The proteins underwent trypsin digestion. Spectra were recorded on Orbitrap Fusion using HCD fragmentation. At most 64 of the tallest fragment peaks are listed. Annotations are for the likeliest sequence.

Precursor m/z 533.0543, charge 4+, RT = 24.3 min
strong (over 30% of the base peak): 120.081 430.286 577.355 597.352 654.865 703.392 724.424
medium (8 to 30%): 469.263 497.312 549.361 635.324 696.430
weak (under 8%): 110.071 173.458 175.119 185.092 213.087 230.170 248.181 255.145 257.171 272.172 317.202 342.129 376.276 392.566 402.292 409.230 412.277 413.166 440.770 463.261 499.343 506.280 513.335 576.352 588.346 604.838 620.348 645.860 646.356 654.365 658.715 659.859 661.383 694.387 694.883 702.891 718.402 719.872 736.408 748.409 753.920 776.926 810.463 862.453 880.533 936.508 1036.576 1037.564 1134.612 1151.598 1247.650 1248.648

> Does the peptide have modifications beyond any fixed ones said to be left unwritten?
Yes. Modification entry: a TMT 6/10/11-plex tag on the N-terminus and a TMT 6/10/11-plex tag on K11.

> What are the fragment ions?
175.119 y1 | 272.172 y2 | 409.230 y3 | 880.533 y5 | 440.770 y5++ | 497.312 y6++ | 597.352 y8++ | 654.865 y9++ | 703.392 y10++ | 469.263 y10+++ | 776.926 y11++ | 317.202 b1 | 430.286 b2 | 577.355 b3 | 724.424 b4 | 936.508 b6 | 255.145 y2-NH3 | 588.346 y8-H2O++ | 645.860 y9-H2O++ | 646.356 y9-NH3++ | 694.387 y10-H2O++ | 694.883 y10-NH3++ | 412.277 b2-H2O | 402.292 a2 | 549.361 a3 | 696.430 a4 | 185.092 int. PD-CO | 213.087 int. PD | 342.129 int. PDE | 413.166 int. PDEA | 110.071 imm. H | 120.081 imm. F | 230.170 tag ion

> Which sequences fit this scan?
(tmt)-SLFFPDEAINK(tmt)HPR
Match confidence: 99%

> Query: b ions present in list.
b1, b2, b3, b4 and b6.

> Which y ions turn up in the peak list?
y1, y2, y3, y5, y6, y8, y9, y10 and y11.

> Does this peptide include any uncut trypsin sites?
The chain stayed uncut after K11, which makes 1.

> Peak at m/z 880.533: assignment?
For m/z 880.533, the assignment is y5: the last 5 residues (NKHPR), charge 1+.